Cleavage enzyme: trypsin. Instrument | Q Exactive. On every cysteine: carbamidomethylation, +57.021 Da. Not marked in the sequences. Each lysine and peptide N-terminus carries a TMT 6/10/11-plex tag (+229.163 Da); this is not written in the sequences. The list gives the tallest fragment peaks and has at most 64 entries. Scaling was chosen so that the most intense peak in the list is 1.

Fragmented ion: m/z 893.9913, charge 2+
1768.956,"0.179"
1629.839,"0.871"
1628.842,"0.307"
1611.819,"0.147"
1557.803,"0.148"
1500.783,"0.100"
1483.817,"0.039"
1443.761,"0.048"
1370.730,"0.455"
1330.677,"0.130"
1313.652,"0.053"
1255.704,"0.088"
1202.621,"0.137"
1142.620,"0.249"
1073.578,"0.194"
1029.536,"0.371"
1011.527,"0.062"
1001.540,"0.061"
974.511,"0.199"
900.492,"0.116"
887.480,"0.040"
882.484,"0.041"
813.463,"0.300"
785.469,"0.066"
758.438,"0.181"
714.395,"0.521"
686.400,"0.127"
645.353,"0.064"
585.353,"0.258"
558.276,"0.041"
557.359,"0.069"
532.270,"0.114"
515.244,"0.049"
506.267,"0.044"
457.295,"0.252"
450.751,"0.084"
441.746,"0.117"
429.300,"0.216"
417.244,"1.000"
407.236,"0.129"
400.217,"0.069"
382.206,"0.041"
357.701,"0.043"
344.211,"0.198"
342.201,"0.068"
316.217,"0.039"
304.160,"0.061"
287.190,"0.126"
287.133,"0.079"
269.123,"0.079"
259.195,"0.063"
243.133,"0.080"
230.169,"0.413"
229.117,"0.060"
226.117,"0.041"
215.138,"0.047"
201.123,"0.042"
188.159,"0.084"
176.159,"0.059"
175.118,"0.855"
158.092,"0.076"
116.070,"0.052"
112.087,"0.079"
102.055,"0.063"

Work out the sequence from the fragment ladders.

Since the precursor at m/z 893.9913 has charge 2+, its neutral mass is 1785.968 Da.

Starting from water plus a proton (19.018), the y series reads from the C-terminus:
y1 175.118: +156.100 = R
y2 304.160: +129.042 = E
y3 417.244: +113.084 = L/I
y4 532.270: +115.026 = D
y5 645.353: +113.083 = L/I
y6 758.438: +113.085 = L/I
y7 887.480: +129.042 = E
y8 974.511: +87.031 = S
y9 1073.578: +99.067 = V
y10 1202.621: +129.043 = E
y11 1330.677: +128.056 = Q
y12 1443.761: +113.084 = L/I
y13 1500.783: +57.022 = G
Remaining mass between the last y ion and MH+: 286.19 = G with the terminal +229.16

The b series is read from the N-terminus and starts from a proton (1.007):
b1 287.190: +286.183 = G with the terminal +229.16
b2 344.211: +57.021 = G
b3 457.295: +113.084 = L/I
b4 585.353: +128.058 = Q
b5 714.395: +129.042 = E
b6 813.463: +99.068 = V
b7 900.492: +87.029 = S
b8 1029.536: +129.044 = E
b9 1142.620: +113.084 = L/I
b10 1255.704: +113.084 = L/I
b11 1370.730: +115.026 = D
b12 1483.817: +113.087 = L/I
Difference between MH+ less water and the last b ion: 285.15 = possibly E + R, or V + W

The peptide comes out as GGLQEVSELLDLER, calculated mass 1785.968 Da. Note that the steps do not separate L from I.

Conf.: 99%
Fragment matches: Imm-E 102.055; Imm-R-NH3 112.087; y1-NH3+ 158.092; y1+ 175.118; int(EV-CO) 201.123; int(EL-CO) 215.138; int(EV) 229.117; whole tag 230.169; int(EL) 243.133; a1+ 259.195; y2-NH3+ 287.133; b1+ 287.190; y2+ 304.160; a2+ 316.217; int(LLD) 342.201; b2+ 344.211; y3-NH3+ 400.217; y3+ 417.244; a3+ 429.300; b3+ 457.295; y4-NH3+ 515.244; y4+ 532.270; a4+ 557.359; b4+ 585.353; y5+ 645.353; a5+ 686.400; b5+ 714.395; y6+ 758.438; a6+ 785.469; b6+ 813.463; b7-H2O+ 882.484; y7+ 887.480; b7+ 900.492; y8+ 974.511; a8+ 1001.540; b8-H2O+ 1011.527; b8+ 1029.536; y9+ 1073.578; b9+ 1142.620; y10+ 1202.621; b10+ 1255.704; y11-NH3+ 1313.652; y11+ 1330.677; b11+ 1370.730; y12+ 1443.761; b12+ 1483.817; y13+ 1500.783